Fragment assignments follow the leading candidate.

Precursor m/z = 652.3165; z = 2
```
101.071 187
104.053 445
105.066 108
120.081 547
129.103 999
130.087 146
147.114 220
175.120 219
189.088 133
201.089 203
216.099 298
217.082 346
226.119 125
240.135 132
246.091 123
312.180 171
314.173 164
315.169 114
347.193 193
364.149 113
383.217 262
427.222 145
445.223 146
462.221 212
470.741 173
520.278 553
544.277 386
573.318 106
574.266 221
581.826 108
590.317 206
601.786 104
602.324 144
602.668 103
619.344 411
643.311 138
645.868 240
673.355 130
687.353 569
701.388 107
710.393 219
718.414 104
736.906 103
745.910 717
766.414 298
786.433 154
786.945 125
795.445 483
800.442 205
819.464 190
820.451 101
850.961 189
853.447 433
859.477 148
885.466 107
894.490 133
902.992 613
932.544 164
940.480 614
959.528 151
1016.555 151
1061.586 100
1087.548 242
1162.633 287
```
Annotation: 175.12 (y1 +R); 312.18 (y2 +H); 383.22 (y3 +A); 520.28 (y4 +H); 619.34 (y5 +V); 766.41 (y6 +F); 853.45 (y7 +S); 427.22 (y7++); 940.48 (y8 +S); 470.74 (y8++); 1087.55 (y9 +F); 544.28 (y9++); 601.79 (y10++ +D); 217.08 (b2 +TD); 364.15 (b3 +F); 602.32 (y5-NH3); 189.09 (a2); 643.31 (precursor-H2O++); 120.08 (Imm-F)
Suggested sequence: TDFSSFVHAHR
Confidence in the match: 99%
Molecular formula: C58H82N18O17
Calculated monoisotopic mass: 1302.6105 Da
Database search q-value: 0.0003
Observed mass: 1302.618 Da
Cleavage: one end was not made by the enzyme

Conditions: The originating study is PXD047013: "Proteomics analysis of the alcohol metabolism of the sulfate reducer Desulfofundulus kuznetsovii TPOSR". The sample comes from Desulfofundulus sp. TPOSR. The enzyme used for digestion was trypsin. Acquired on Orbitrap Exploris 480 with HCD.